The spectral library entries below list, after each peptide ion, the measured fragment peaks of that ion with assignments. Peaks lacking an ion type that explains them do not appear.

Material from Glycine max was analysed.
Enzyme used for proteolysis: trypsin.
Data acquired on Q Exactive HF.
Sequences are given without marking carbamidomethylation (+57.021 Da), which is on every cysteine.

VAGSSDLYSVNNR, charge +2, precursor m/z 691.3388
101.071 = 65 (int AG-CO)
129.067 = 66 (int AG)
136.076 = 773 (Imm-Y)
143.118 = 999 (a2)
145.061 = 101 (int GS)
171.113 = 797 (b2)
175.072 = 55 (int SS)
175.120 = 487 (y1)
216.098 = 160 (int AGS)
228.134 = 358 (b3)
272.135 = 60 (y2-NH3)
290.098 = 72 (int SSD)
297.156 = 65 (b4-H2O)
386.178 = 85 (y3-NH3)
403.203 = 229 (y3)
502.272 = 174 (y4)
589.307 = 740 (y5)
752.367 = 967 (y6)
865.451 = 561 (y7)
980.486 = 339 (y8)
1067.516 = 377 (y9)
1154.553 = 95 (y10)
1211.572 = 398 (y11)
1282.589 = 78 (y12)
Confidence: 0.99

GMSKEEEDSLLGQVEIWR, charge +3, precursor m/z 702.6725
159.091 = 144 (Imm-W)
175.119 = 313 (y1)
299.172 = 228 (int LGQ)
344.172 = 72 (y2-NH3)
361.199 = 174 (y2)
412.257 = 80 (int LLGQ)
435.233 = 119 (y7-H2O++)
474.280 = 221 (y3)
603.326 = 417 (y4)
791.329 = 76 (b7)
830.446 = 158 (y6)
870.456 = 71 (y7-NH3)
887.473 = 999 (y7)
975.361 = 148 (b9-H2O)
993.367 = 163 (b9)
1000.558 = 306 (y8)
1088.464 = 95 (b10-H2O)
1106.472 = 244 (b10)
Confidence: 0.90

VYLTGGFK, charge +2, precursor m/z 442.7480
72.082 = 999 (Imm-V)
74.061 = 18 (Imm-T)
84.081 = 78 (Imm-K-NH3)
86.097 = 428 (Imm-L/I)
120.081 = 540 (Imm-F)
129.102 = 129 (y1-H2O)
130.087 = 36 (y1-NH3)
136.076 = 667 (Imm-Y)
147.113 = 96 (y1)
177.103 = 20 (int GF-CO)
187.144 = 33 (int LT-CO)
205.098 = 19 (int GF)
215.139 = 31 (int LT)
216.098 = 37 (int TGG)
235.144 = 383 (a2)
262.119 = 23 (int GGF)
263.139 = 93 (b2)
276.171 = 16 (y2-H2O)
294.181 = 54 (y2)
351.205 = 54 (y3)
363.168 = 26 (int TGGF)
408.225 = 114 (y4)
509.273 = 163 (y5)
604.345 = 19 (y6-H2O)
622.356 = 205 (y6)
785.420 = 52 (y7)
Confidence: 0.99